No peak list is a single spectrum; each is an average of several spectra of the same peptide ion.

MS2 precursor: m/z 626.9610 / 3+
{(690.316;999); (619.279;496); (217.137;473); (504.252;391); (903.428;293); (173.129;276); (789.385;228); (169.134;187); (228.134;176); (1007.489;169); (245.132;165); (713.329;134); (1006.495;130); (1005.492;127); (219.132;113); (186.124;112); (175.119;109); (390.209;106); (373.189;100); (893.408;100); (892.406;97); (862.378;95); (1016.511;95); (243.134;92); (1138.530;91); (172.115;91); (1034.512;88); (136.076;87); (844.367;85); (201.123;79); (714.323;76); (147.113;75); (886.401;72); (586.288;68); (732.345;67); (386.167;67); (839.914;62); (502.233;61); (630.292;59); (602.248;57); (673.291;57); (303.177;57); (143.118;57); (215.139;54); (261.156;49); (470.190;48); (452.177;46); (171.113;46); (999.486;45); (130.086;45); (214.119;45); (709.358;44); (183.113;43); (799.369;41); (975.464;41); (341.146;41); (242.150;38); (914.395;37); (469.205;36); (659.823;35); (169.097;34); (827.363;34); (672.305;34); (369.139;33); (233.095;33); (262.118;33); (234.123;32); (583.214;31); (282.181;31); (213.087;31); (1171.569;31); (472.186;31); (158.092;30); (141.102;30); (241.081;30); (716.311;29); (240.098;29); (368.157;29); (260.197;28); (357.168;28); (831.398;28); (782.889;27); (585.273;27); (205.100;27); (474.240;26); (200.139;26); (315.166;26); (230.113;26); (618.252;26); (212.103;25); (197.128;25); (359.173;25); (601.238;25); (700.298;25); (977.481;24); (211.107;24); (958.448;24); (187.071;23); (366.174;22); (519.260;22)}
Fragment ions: 175.12 -> y1 +R, 303.18 -> y3 +GA, 390.21 -> y4 +S, 504.25 -> y5 +N, 619.28 -> y6 +D, 690.32 -> y7 +A, 789.39 -> y8 +V, 245.13 -> b2 +MI, 373.19 -> b3 +Q, 502.23 -> b4 +E, 630.29 -> b5 +Q, 862.38 -> b7 +TM, 975.46 -> b8 +L, 158.09 -> y1-NH3, 602.25 -> y6-NH3, 672.31 -> y7-H2O, 673.29 -> y7-NH3, 886.40 -> y9-H2O, 999.49 -> y10-H2O, 713.33 -> b6-H2O, 844.37 -> b7-H2O, 217.14 -> a2, 474.24 -> a4, 143.12 -> internal VA-CO, 171.11 -> internal VA, 187.07 -> internal AD, 205.10 -> internal TM-CO, 212.10 -> internal QT-H2O, 230.11 -> internal QT, 233.10 -> internal TM, 242.15 -> internal IQ, 368.16 -> internal QEQ-H2O, 386.17 -> internal QEQ, 714.32 -> b6-H2O M+1
Call: MIQEQTMLN[+0.9840]VADNSGAR, 0.99
Mods: deamidation on N9; Calculated mass: 1877.8611 Da; Explained intensity: 52%; Protein match: Large ribosomal subunit protein uL14 (rplN, P0ADY3)

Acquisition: The biological source of the sample is Escherichia coli. Fragment ions were generated by HCD.